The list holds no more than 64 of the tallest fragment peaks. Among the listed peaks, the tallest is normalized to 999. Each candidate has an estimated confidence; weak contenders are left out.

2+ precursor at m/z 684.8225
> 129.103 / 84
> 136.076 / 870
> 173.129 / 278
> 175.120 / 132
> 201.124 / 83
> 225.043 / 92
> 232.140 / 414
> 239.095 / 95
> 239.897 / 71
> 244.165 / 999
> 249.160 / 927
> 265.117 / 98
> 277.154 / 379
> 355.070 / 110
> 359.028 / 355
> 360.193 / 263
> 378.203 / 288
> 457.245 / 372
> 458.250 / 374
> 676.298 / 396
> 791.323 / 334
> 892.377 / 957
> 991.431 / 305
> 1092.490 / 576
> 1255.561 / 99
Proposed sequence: IYTVTDSNQDGR - confident
Modifications: none
Formula: C56H89N17O23
Precursor error: -0.9 ppm
Bonds covered: 8 of 11
Protein match: Uncharacterized protein (MXAN_1365, Q1DCK1)
Residues: 590-601
Precursor neutral mass: 1367.630 Da
Labelled peaks:
y8: 892.38
a2: 249.16
imm Y: 136.08
y10: 1092.49
y2: 232.14
y6: 676.30
b2: 277.15
y7: 791.32
y9: 991.43
b3: 378.20
internal-TV-CO: 173.13
b3-H2O: 360.19
y1: 175.12
y11: 1255.56
internal-YT: 265.12
internal-TV: 201.12

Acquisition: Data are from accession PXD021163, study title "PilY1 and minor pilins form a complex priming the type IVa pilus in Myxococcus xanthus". The sample derives from Myxococcus xanthus DK 1622. Experimental condition: strain: DK1622 derivative. Protease for the digest: trypsin. Which instrument? Q Exactive.